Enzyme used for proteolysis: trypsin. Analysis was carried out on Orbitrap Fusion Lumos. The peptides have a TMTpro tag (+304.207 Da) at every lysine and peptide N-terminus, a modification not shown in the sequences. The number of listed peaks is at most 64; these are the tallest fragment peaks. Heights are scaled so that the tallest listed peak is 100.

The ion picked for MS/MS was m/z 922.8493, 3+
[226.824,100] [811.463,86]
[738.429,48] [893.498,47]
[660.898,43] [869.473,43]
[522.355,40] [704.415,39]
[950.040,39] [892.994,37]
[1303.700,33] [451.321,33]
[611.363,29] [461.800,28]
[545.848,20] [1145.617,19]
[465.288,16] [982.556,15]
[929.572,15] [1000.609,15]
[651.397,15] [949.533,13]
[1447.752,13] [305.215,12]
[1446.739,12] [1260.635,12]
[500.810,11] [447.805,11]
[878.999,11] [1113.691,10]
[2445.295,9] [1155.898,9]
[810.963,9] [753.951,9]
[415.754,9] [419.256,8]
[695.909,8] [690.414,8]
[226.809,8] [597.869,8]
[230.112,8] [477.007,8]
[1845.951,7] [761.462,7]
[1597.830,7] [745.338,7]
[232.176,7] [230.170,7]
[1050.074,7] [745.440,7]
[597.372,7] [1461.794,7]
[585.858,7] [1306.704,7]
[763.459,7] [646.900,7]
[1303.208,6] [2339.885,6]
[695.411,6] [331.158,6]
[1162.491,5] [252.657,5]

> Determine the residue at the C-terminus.
Lysine, written K.

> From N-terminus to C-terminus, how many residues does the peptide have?
The peptide has 17 residues.

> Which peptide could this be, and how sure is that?
NAKPAMVSVDYLMSEAK (firm, 99%)

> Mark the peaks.
811.46 -> b10++ | 738.43 -> y4 | 893.50 -> b11++ iso1 | 660.90 -> b7++ | 869.47 -> y5 | 522.36 -> y2 | 704.42 -> b8++ | 892.99 -> b11++ | 451.32 -> y1 | 611.36 -> b6++ | 461.80 -> b3++ | 545.85 -> b5++ | 1145.62 -> y7 | 982.56 -> y6 | 651.40 -> y3 | 949.53 -> b12++ | 1447.75 -> y10 iso1 | 305.22 -> tag ion | 1446.74 -> y10 | 1260.64 -> y8 | 753.95 -> b9++ | 419.26 -> b1 | 695.91 -> b8-NH3++ | 745.44 -> b9-NH3++ | 695.41 -> b8-H2O++